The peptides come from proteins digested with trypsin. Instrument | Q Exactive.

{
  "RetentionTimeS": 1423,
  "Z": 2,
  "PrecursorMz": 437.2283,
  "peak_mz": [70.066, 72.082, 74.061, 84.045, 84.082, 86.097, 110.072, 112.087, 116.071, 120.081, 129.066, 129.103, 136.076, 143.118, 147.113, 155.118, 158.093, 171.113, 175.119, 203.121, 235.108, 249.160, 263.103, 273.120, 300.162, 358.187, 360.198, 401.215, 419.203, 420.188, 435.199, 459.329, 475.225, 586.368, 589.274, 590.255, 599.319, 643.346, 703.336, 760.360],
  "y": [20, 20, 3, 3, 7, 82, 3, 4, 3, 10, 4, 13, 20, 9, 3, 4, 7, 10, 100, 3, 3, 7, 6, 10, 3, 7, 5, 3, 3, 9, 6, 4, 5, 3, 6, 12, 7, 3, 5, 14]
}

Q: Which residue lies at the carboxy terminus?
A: Arginine (R)

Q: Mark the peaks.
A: y1 +R = 175.119, y3 +NA = 360.198, y4 +D = 475.225, y5 +D = 590.255, y6 +L = 703.336, y7 +G = 760.360, b2 +LG = 171.113, y1-NH3 = 158.093, a2 = 143.118, imm L/I = 86.097, imm R-NH3 = 112.087

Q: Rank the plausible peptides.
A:
- LGLDDNAR, good